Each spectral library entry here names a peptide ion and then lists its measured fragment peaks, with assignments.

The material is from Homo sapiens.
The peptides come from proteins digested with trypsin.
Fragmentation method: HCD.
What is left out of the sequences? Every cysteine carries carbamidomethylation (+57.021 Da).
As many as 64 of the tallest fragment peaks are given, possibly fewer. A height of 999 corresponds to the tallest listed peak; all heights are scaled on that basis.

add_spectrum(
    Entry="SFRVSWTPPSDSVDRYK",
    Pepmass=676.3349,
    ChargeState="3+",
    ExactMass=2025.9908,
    peaks={864.431: (999, "b7"), 1066.507: (983, "y9"), 1163.561: (438, "y10"), 130.064: 425, 820.401: 357, 969.456: (354, "y8"), 836.430: 351, 763.382: (311, "b6"), 846.425: (237, "b7-H2O"), 882.433: (230, "y7"), 735.376: 187, 767.396: (184, "y6"), 821.426: 168, 1164.583: 157, 837.453: 146, 577.311: (118, "b5"), 129.102: (116, "y1-H2O"), 147.112: (98, "y1"), 970.486: (95, "y16++"), 1048.499: (94, "y9-H2O"), 1049.515: 89, 680.376: (82, "y5"), 466.275: (79, "y3"), 581.307: (79, "y4"), 397.173: (78, "internal-PPSD"), 1077.659: 76, 207.113: (74, "a2"), 1017.461: 70, 134.811: 69, 318.175: 67, 717.374: 63, 1889.960: 59, 159.091: (56, "imm. W"), 1654.751: 55, 352.633: 55, 429.094: 54, 724.786: 54, 342.307: 51, 1509.466: 51, 738.595: 51, 406.496: 50, 639.320: 50, 433.554: 50, 436.343: 50, 453.685: 49, 203.381: 47, 282.144: (47, "internal-PPS"), 459.410: 47, 646.089: 46, 770.257: 46, 152.941: 46, 507.977: 46, 528.044: 46, 539.283: 45, 151.927: 45, 221.743: 45, 507.858: 45, 194.816: 45, 653.732: 44, 254.152: 44, 118.698: 44, 116.735: 43, 161.318: 43, 311.175: 43}
)
Est. probability: 99%

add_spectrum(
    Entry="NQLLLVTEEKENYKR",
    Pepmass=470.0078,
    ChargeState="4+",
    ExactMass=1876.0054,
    peaks={129.102: 999, 598.797: (927, "y9++"), 175.119: (696, "y1"), 110.072: 649, 199.180: 579, 709.361: (507, "y5"), 631.319: 446, 243.109: (433, "b2"), 120.081: 376, 356.193: (363, "b3"), 648.332: (360, "y10++"), 185.165: 353, 132.077: 338, 539.270: (331, "y8-H2O++"), 695.315: 318, 580.323: (297, "y4"), 227.175: 296, 966.499: (290, "y7"), 837.458: (286, "y6"), 102.055: (265, "imm. E"), 203.102: 263, 136.076: (260, "imm. Y"), 239.114: 256, 398.706: 252, 157.133: 246, 231.097: 246, 474.748: (240, "y7-H2O++"), 226.082: (239, "b2-NH3"), 244.165: 235, 565.269: 235, 726.450: 233, 215.139: 226, 483.754: (219, "y7++"), 240.134: 202, 704.874: (196, "y11++"), 419.236: (196, "y6++"), 863.406: 191, 147.113: 178, 796.377: 177, 548.277: (173, "y8++"), 350.146: 168, 405.224: 154, 201.123: 154, 209.055: 154, 216.133: 152, 678.360: 148, 216.098: 144, 590.287: (141, "y9-NH3++"), 732.364: 141, 101.071: (138, "imm. Q"), 659.347: 138, 294.143: 133, 534.264: 133, 729.386: 132, 669.425: 131, 115.050: 130, 213.160: 127, 185.129: 125, 348.159: 124, 280.129: 124, 317.169: 124, 1196.592: (120, "y9"), 143.117: 118, 598.265: 118}
)
Est. probability: 99%

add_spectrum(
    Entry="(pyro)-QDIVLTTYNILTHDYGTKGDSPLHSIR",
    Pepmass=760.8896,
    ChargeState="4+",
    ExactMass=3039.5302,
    peaks={439.217: (999, "b4"), 411.223: (761, "a4"), 948.980: (744, "y17++"), 830.418: (679, "y22+++"), 981.508: (565, "y9"), 340.150: (529, "b3"), 797.068: (517, "y21+++ isotope"), 892.437: (481, "y16++"), 809.463: (453, "y7"), 868.111: (422, "y23+++"), 312.154: (398, "a3"), 1144.577: (377, "b10"), 841.913: (376, "y15++"), 715.872: (373, "y13++"), 1062.546: (327, "y19++"), 796.737: (284, "y21+++"), 847.374: 279, 763.053: (277, "y20+++"), 1005.522: (247, "y18++"), 1195.098: 242, 1144.076: (231, "y20++"), 278.113: (220, "internal-YN"), 722.429: (210, "y6"), 862.448: 184, 773.382: (170, "y14++"), 824.749: 163, 552.306: (150, "b5"), 237.123: 145, 1195.582: 141, 1194.607: (136, "y21++"), 593.291: 133, 783.379: 133, 555.307: (133, "y10++"), 375.235: (132, "y3"), 563.286: 131, 1267.688: 131, 545.275: 128, 480.204: 121, 653.351: (121, "b6"), 379.161: (118, "internal-TYN"), 215.139: (115, "internal-LT"), 512.298: (114, "y4"), 729.868: 112, 321.156: 110, 1431.708: 107, 1430.734: (104, "y13"), 405.233: (103, "y7++"), 708.696: (101, "y19+++"), 298.176: (97, "internal-SPL"), 294.144: 97, 450.202: 96, 1054.541: 95, 492.246: (92, "internal-TYNI"), 924.491: (92, "y8"), 818.414: 91, 917.461: (91, "b8"), 1109.603: (91, "y10"), 635.343: (87, "b6-H2O"), 1059.513: 87, 824.417: 86, 391.196: (85, "internal-YNI"), 757.382: 83, 1545.772: (83, "y14"), 939.973: (82, "y17-H2O++")}
)
Est. probability: 99%